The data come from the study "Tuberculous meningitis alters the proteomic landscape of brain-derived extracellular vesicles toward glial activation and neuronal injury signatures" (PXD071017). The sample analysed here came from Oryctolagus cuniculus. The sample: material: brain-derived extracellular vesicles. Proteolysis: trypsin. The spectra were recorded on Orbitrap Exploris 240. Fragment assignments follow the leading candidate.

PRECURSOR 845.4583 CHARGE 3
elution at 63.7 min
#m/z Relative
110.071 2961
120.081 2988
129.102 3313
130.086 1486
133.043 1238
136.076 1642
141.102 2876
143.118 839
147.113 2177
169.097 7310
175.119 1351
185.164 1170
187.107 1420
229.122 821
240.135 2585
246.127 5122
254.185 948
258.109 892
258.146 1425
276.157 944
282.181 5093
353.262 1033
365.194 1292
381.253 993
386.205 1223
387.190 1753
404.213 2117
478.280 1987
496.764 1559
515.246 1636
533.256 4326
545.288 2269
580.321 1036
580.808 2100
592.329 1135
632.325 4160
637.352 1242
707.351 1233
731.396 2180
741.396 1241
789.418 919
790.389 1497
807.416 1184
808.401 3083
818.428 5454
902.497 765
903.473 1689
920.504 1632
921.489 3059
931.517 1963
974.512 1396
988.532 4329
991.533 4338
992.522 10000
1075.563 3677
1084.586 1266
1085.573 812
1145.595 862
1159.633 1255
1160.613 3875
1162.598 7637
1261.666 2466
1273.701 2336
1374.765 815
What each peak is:
| m/z | ion |
|---|---|
| 110.071 | imm(H) |
| 129.102 | y1-H2O |
| 130.086 | y1-NH3 |
| 141.102 | internal AP-CO |
| 143.118 | a2 |
| 147.113 | y1 |
| 169.097 | internal AP |
| 187.107 | internal VS |
| 240.135 | internal APA |
| 258.109 | internal EQ |
| 258.146 | y2-H2O |
| 276.157 | y2 |
| 282.181 | internal IAP |
| 365.194 | b4 |
| 381.253 | internal PALV |
| 386.205 | y3-H2O |
| 387.190 | y3-NH3 |
| 404.213 | y3 |
| 478.280 | b5 |
| 496.764 | b10 2+ |
| 515.246 | y4-H2O |
| 533.256 | y4 |
| 545.288 | b11 2+ |
| 580.808 | b12 2+ |
| 592.329 | b6 |
| 632.325 | y5 |
| 637.352 | b13 2+ |
| 707.351 | b7 |
| 731.396 | y6 |
| 790.389 | b8-H2O |
| 808.401 | b8 |
| 818.428 | y7 |
| 902.497 | b19 2+ |
| 903.473 | b9-H2O |
| 921.489 | b9 |
| 931.517 | y8 |
| 974.512 | b10-H2O |
| 988.532 | y9 |
| 992.522 | b10 |
| 1075.563 | y10 |
| 1085.573 | y21 2+ |
| 1145.595 | y22-NH3 2+ |
| 1160.613 | b12 |
| 1162.598 | y11 |
| 1261.666 | y12 |
| 1273.701 | b13 |
| 1374.765 | y13 |
Best match: AVGHINN[+0.9840]TIAPALVSSGLSVVEQEK (confidence 85%); or AVGHIN[+0.9840]NTIAPALVSSGLSVVEQEK (confidence 10%)
Modified residues: deamidation on N7; Formula: C110H184N30O38; Error: +5.6 ppm; Bond coverage: 21 of 24; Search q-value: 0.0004; Organism: Oryctolagus cuniculus; Precursor neutral mass: 2533.353 Da